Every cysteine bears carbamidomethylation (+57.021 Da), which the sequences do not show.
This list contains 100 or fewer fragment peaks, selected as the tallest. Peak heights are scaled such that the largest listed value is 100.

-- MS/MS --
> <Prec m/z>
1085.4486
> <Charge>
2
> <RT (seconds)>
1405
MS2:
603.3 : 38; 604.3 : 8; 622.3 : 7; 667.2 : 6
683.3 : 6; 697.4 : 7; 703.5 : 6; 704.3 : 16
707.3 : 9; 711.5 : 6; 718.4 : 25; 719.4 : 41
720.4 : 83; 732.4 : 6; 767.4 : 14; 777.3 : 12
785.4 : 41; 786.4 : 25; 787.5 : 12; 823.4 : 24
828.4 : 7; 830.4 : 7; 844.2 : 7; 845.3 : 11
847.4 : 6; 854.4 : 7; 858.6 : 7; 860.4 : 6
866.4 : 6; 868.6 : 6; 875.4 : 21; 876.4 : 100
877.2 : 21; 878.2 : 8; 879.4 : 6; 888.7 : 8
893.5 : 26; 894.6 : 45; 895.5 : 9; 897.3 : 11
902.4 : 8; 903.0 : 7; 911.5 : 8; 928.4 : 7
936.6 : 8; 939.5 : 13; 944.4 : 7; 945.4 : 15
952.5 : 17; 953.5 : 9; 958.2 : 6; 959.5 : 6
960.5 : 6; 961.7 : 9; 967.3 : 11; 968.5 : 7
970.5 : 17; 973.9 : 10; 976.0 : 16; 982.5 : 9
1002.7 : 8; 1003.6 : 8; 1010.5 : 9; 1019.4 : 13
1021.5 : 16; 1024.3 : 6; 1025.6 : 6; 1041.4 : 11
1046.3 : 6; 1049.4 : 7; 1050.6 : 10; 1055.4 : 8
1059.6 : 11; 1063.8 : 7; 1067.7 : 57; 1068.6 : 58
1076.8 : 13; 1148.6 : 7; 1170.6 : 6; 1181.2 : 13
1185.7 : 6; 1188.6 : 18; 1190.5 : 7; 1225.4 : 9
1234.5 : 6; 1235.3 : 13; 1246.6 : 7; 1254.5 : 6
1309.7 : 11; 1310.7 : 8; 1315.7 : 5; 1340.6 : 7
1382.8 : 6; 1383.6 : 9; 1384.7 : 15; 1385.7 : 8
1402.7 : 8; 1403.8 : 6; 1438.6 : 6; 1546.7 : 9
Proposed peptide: CSEPEKVDKDNEDFQESN
Probability correct: 99%
PTMs: only the fixed ones
Intensity explained: 18%
Backbone bonds with an ion: 6 of 17
From protein: Ceruloplasmin (CP, P00450)
Protein's organism: Homo sapiens
Neutral mass: 2168.883 Da
Termini: one end was not made by the enzyme
Order not fixed by the main ion series: C1-E5, K9-D10, N11-D13, F14-N18
Assigned peaks: 603.3 = b5, 604.3 = b5 M+1, 703.5 = a6, 720.4 = y12++, 830.4 = b7, 928.4 = b8-NH3, 945.4 = b8, 982.5 = y8, 1055.4 = b9-H2O, 1076.8 = parent-H2O++, 1170.6 = b10-H2O, 1188.6 = b10, 1225.4 = y10, 1340.6 = y11, 1546.7 = b13

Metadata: This one is from Homo sapiens. Conditions of this sample: method: Orbitrap Fusion Lumos, chymotrypsin digest, CID. Digestion: chymotrypsin. These are CID spectra. Low-resolution MS/MS; allow 0.5 m/z on fragment masses.